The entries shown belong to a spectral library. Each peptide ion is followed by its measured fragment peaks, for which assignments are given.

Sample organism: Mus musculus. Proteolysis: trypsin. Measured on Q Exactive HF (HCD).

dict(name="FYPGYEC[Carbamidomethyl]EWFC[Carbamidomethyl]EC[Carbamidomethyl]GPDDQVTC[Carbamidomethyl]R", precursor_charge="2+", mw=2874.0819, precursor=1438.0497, peaks=[(1283.472,100),(436.196,79,"y3"),(447.186,73,"int PGYE"),(663.323,72,"y5"),(1047.450,52,"y9"),(1644.624,50,"y13 M+1"),(1497.554,46,"y12 M+1"),(318.145,41,"int YPG"),(1496.556,41,"y12"),(778.350,40,"y6"),(736.259,40,"int PGYEC[Carbamidomethyl]E"),(283.143,40,"a2"),(136.075,39,"imm(Y)"),(175.118,38,"y1"),(1643.623,33,"y13"),(1207.479,32,"y10"),(155.081,30,"int PG"),(1830.709,29),(990.429,29,"y8"),(335.147,28,"y2"),(535.265,27,"y4"),(922.338,23),(1336.522,22,"y11"),(607.216,20,"int PGYEC[Carbamidomethyl]"),(290.149,19),(120.081,17,"imm(F)"),(311.138,17,"b2"),(894.345,16),(1829.728,16),(1069.407,16),(1274.478,15,"y20-NH3++"),(1282.991,15,"y20++"),(419.188,14),(290.079,14,"int EC[Carbamidomethyl]"),(2119.770,14),(401.181,13),(204.086,12),(476.159,11,"int C[Carbamidomethyl]EW"),(429.177,11),(138.055,9)])
Confidence in the match: 0.99

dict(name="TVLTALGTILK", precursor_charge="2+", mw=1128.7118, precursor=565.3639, peaks=[(173.128,100,"a2"),(201.123,46,"b2"),(929.602,24,"y9"),(816.517,19,"y8"),(715.470,14,"y7"),(187.143,10,"int LT-CO"),(531.349,10,"y5"),(644.433,9,"y6"),(539.319,7),(147.101,7),(215.139,7,"int LT"),(143.117,6,"int LG-CO"),(136.076,6),(213.086,5),(260.196,5,"y2"),(171.112,5,"int LG"),(129.102,5,"y1-H2O"),(147.113,5,"y1"),(652.399,4),(373.280,4,"y3"),(131.070,4),(314.207,4,"b3"),(120.081,4),(197.128,3,"int LT-H2O"),(426.234,3),(268.165,3),(557.330,3),(254.149,3,"int LGT-H2O"),(128.107,3),(149.080,3),(521.305,3),(456.289,3),(325.186,3),(911.594,3,"y9-H2O"),(474.326,2,"y4"),(367.233,2),(272.159,2,"int LGT"),(385.246,2,"int VLTA"),(438.272,2),(343.197,2,"int TALG")])
Confidence in the match: 0.99

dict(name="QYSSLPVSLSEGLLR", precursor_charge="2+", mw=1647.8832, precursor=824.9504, peaks=[(1070.619,100,"y10"),(264.133,20,"a2"),(147.101,18),(413.144,16),(1357.766,16,"y13"),(431.155,15),(874.499,14,"y8"),(247.107,14),(292.128,13,"b2"),(815.943,11,"prec-H2O++"),(448.181,10,"b4-H2O"),(120.081,9),(228.134,9),(275.101,8,"b2-NH3"),(200.139,8),(430.169,7),(674.383,7,"y6"),(458.307,7,"y4"),(175.119,7,"y1"),(543.253,7),(343.161,7),(561.263,7,"b5-H2O"),(274.118,7,"b2-H2O"),(136.075,7,"imm(Y)"),(1270.735,7,"y12"),(246.123,7),(169.133,6,"int PV-CO"),(379.161,6,"b3"),(1183.704,5,"y11"),(361.149,5,"b3-H2O"),(362.133,5,"b3-NH3"),(131.070,5),(203.127,5),(535.812,5,"y10++"),(230.113,5),(544.243,5),(533.270,5),(973.567,4,"y9"),(186.087,4),(197.128,4,"int PV")])
Confidence in the match: 0.99